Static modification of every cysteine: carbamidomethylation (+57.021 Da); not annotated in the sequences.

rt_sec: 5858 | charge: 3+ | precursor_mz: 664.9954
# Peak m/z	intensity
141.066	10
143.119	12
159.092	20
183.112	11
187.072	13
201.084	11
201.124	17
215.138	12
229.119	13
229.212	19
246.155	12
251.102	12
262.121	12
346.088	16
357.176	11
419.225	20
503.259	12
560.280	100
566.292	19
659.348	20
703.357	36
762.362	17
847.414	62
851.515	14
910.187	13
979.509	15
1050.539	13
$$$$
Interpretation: ADIGLDDDKAYLHFGQSK
Confidence: 99%
Mods: none | Formula: C88H133N23O30 | Calculated monoisotopic mass: 1991.9589 Da | Error: +2.8 ppm | Share of listed intensity explained: 41% | Bonds covered: 9 of 17 | Neutral mass: 1991.964 Da | Order not shown by the fragments: A1-D2, D6-K9, Y11-L12, G15-K18
Annotated peaks: 187.072 b2 | 346.088 internal DDD | 357.176 b4 | 419.225 y4 | 566.292 y5 | 703.357 y6 | 762.362 y13²⁺ | 847.414 y15²⁺ | 979.509 y8 | 1050.539 y9

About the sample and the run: In terms of species, the sample is from Caenorhabditis elegans. Sample details: material: whole animals, neuronal proteins labelled by TurboID; genotype: pan-neuronal pkc-1(A160E) gain of function; pan-neuronal TurboID; time: young adult; extract: streptavidin-enriched proteins, total peptides. The peptides come from proteins digested with trypsin. Run on Q Exactive HF, fragmented with HCD.